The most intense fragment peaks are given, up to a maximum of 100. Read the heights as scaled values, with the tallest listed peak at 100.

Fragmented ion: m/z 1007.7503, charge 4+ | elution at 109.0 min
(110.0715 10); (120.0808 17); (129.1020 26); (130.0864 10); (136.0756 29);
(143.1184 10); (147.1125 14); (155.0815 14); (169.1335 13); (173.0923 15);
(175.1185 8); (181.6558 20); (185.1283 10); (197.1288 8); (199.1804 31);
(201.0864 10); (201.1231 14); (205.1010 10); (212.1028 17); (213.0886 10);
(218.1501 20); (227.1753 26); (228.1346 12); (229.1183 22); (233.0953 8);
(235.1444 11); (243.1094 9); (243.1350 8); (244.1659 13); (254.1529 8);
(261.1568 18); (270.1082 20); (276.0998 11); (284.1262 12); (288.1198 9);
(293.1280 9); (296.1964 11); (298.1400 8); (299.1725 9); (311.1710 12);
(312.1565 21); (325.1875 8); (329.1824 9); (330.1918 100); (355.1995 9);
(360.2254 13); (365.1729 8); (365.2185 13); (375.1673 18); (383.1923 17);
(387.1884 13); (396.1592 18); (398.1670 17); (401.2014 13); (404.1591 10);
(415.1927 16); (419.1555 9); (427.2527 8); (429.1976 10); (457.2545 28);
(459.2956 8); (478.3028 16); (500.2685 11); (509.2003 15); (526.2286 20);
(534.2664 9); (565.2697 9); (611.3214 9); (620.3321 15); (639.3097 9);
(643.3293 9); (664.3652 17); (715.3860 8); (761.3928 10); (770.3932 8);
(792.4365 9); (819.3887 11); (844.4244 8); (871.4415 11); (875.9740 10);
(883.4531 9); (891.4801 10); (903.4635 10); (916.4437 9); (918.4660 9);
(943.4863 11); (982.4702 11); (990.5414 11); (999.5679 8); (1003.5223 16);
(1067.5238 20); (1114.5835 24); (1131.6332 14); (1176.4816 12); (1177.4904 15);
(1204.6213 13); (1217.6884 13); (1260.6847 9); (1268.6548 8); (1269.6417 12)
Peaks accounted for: 147.11 -> y1+ +K | 218.15 -> y2+ +A | 365.22 -> y3+ +F | 478.30 -> y4+ +L | 664.37 -> y6+ +GE | 792.44 -> y7+ +Q | 1067.52 -> y9+ +M(ox)Q | 534.27 -> y9++ | 229.12 -> b2+ +LD | 401.20 -> b4+ +TA | 500.27 -> b5+ +V | 129.10 -> y1-H2O+ | 130.09 -> y1-NH3+ | 903.46 -> y8-NH3+ | 1003.52 -> y9-CH4SO+ | 312.16 -> b3-H2O+ | 383.19 -> b4-H2O+ | 201.12 -> a2+ | 270.11 -> internal DTA-H2O | 284.13 -> internal PGE | 288.12 -> internal DTA | 299.17 -> internal AVQ | 311.17 -> internal QTV-H2O | 329.18 -> internal QTV | 375.17 -> internal VM(ox)Q | 387.19 -> internal DTAV | 398.17 -> internal PGEN | 404.16 -> internal M(ox)QQ | 526.23 -> internal PGENQ | 639.31 -> internal PGENQI | 110.07 -> imm. H | 120.08 -> imm. F | 136.08 -> imm. Y
Suggested sequence: LDTAVQGIEGTYIHAVYYPGENQIQTVM(ox)QQGELFAK
Reliability: probable
Molecular formula: C180H275N45O58S
Monoisotopic mass: 4026.9673 Da
Precursor mass error: +1.2 ppm
Backbone bonds with an ion: 10 of 35
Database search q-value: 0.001
From protein: Conserved protein TB18.5 (TB18.5, L7N657)
Species: Mycobacterium tuberculosis
Order not shown by the fragments: L1-D2, T3-A4, Q6-V27, M28-Q29, G31-E32

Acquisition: The analysed material came from Mycobacterium tuberculosis H37Rv. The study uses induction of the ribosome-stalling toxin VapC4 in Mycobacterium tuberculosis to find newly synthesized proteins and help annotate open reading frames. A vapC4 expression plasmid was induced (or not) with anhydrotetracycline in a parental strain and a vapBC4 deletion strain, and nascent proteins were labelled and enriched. Proteins were cut into peptides with trypsin. Instrument: Orbitrap Eclipse.